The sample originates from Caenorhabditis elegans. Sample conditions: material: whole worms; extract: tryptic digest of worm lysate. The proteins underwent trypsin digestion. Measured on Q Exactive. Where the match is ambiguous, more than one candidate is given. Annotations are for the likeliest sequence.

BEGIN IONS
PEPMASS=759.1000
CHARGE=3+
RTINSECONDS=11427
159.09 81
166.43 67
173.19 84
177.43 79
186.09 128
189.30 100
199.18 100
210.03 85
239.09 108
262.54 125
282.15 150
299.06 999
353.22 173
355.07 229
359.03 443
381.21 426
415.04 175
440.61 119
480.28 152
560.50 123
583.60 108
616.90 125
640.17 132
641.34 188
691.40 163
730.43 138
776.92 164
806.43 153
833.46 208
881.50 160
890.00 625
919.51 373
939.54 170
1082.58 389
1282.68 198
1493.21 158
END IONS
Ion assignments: 691.40 (y6) | 806.43 (y7) | 919.51 (y8) | 1082.58 (y9) | 641.34 (y11^2+) | 776.92 (y14^2+) | 833.46 (y15^2+) | 890.00 (y16^2+) | 939.54 (y17^2+) | 186.09 (b2) | 881.50 (y16-NH3^2+) | 282.15 (b3-NH3) | 381.21 (b4-NH3) | 480.28 (b5-NH3)
Proposed peptide: QGLVVLLGTLAQYIDSTEKVK (firm, 99%)
Molecular formula: C103H175N25O32; Matched intensity: 47%; Cleavages seen: 10 of 20; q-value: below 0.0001; Observed mass: 2274.278 Da; Residues the ladder does not order: Q1-G2, L3-V4, G8-L10, A11-Q12, S16-K21